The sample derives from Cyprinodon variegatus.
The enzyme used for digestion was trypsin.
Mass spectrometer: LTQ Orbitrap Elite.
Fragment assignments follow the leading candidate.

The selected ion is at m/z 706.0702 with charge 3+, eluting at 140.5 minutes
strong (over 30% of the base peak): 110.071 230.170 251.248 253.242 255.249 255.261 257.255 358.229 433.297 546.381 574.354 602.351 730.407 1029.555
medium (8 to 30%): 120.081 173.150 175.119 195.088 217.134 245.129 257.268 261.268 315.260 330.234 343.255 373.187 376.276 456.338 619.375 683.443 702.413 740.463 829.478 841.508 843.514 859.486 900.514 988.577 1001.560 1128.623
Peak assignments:
b4: 730.407
cleaved tag: 230.170
y2: 433.297
b1: 358.229
y3: 546.381
b3: 602.351
a3: 574.354
imm H: 110.071
b7: 1029.555
b5: 829.478
imm F: 120.081
y1: 376.276
y5: 740.463
y6: 841.508
b6: 900.514
y4: 683.443
int(PFQ): 373.187
a1: 330.234
y7: 988.577
int(GH): 195.088
a7: 1001.560
a4: 702.413
b8: 1128.623
int(PF): 245.129
int(PF-CO): 217.134
Candidates, best first:
1. [+229.1629]-QPFQVAEVFTGHLGK[+229.1629]	99%
Formula: C93[13C]8H156N22[15N]2O25
Explained intensity: 66%
Cleavages seen: 13 of 14
Observed mass: 2115.189 Da
Cleavage: one end was not made by the enzyme